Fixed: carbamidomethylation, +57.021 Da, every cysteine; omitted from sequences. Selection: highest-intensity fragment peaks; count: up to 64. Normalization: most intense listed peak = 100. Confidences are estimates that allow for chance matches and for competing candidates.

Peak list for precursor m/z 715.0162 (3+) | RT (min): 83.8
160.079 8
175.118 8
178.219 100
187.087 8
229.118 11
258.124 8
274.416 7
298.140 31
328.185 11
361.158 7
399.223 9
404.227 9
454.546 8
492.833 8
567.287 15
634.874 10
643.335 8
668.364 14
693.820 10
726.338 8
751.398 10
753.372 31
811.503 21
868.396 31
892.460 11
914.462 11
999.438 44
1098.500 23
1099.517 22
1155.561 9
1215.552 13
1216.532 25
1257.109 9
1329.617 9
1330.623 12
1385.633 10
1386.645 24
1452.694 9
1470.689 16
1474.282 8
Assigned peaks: 175.12: y1+, 361.16: b3+, 404.23: y3+, 567.29: y4+, 726.34: y10-H2O++, 753.37: y5+, 868.40: y6+, 999.44: y7+, 1098.50: y8+
Leading candidate: MTQLTVEK(gg)VMDWYQTR
Reliability: firm
Molecular formula: C93H147N25O29S2
Monoisotopic mass: 2142.0238 Da
Matched intensity: 27%
Cleavages seen: 8 of 15
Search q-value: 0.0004
Protein match: NBAS subunit of NRZ tethering complex (NBAS, A2RRP1)
Residues: 834-849
Organism: Homo sapiens
Measured neutral mass: 2142.027 Da

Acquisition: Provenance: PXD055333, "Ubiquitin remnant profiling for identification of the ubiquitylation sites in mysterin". This one is from Homo sapiens. Conditions of this sample: strain: HEK293T; material: cells; genotype: mysterin RING finger mutant (H4014N) overexpression; extract: K-ε-GG ubiquitin remnant peptide enrichment. For digestion, trypsin was used. Instrument used: Orbitrap Fusion Lumos. Fragmentation used: HCD.